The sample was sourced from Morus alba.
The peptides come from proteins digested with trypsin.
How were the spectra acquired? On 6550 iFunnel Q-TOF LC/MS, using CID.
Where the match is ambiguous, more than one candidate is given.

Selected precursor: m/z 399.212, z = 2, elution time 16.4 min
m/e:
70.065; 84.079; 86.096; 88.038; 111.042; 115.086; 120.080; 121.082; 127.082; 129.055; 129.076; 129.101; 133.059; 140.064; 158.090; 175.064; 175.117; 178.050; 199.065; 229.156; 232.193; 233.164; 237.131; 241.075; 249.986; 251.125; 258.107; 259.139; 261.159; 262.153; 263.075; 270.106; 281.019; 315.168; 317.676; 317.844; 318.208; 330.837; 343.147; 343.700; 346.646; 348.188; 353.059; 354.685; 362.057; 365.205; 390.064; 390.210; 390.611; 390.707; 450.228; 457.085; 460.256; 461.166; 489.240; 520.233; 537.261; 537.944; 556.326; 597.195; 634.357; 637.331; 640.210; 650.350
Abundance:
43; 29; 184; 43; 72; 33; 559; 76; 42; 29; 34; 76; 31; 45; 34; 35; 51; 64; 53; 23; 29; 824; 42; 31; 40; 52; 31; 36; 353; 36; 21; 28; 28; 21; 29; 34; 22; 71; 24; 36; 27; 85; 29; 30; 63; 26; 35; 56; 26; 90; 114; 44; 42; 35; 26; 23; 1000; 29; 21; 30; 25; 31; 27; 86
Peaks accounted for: 86.096 -> Imm-L/I, 120.080 -> Imm-F, 121.082 -> Imm-F isotope, 158.090 -> y1-NH3, 175.117 -> y1, 233.164 -> a2, 259.139 -> y2-NH3, 261.159 -> b2, 348.188 -> b3, 390.210 -> prec-H2O++, 450.228 -> y4, 520.233 -> y5-NH3, 537.261 -> y5, 650.350 -> y6
Top hit: FLSSSTR (confidence 0.80)